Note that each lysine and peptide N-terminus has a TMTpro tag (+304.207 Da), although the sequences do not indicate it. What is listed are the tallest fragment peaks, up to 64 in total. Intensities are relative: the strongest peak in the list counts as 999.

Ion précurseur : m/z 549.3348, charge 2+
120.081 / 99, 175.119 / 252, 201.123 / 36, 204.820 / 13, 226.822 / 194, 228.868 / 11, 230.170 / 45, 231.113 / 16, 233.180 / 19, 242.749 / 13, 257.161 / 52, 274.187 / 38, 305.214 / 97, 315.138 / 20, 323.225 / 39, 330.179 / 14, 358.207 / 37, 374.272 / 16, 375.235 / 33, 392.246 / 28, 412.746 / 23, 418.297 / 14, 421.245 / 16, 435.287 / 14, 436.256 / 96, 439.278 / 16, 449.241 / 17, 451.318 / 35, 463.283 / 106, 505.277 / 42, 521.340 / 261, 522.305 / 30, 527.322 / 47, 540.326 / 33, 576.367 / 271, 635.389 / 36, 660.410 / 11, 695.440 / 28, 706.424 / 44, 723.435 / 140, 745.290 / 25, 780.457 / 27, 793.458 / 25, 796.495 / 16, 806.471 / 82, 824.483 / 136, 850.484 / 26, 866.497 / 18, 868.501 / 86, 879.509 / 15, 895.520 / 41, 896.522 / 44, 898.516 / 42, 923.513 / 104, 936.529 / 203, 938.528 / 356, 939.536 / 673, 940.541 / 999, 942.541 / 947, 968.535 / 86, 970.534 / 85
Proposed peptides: {"SALFTVR": "near certain, 99%"}
Theoretical neutral mass: 1096.6565 Da | Backbone bonds with an ion: 6 of 6 | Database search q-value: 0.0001 | Precursor neutral mass: 1096.655 Da | Residues the ladder does not order: none
Peak identities: imm(F) (120.081); y1 (175.119); y2-NH3 (257.161); y2 (274.187); intact tag (305.214); y3-NH3 (358.207); y3 (375.235); b1 (392.246); a2 (435.287); b2 (463.283); y4-NH3 (505.277); y4 (522.305); parent-H2O^2+ (540.326); b3 (576.367); y5 (635.389); a4 (695.440); y6 (706.424); b4 (723.435); b5-H2O (806.471); b5 (824.483)

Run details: Protease for the digest: trypsin. Instrument: Orbitrap Fusion Lumos.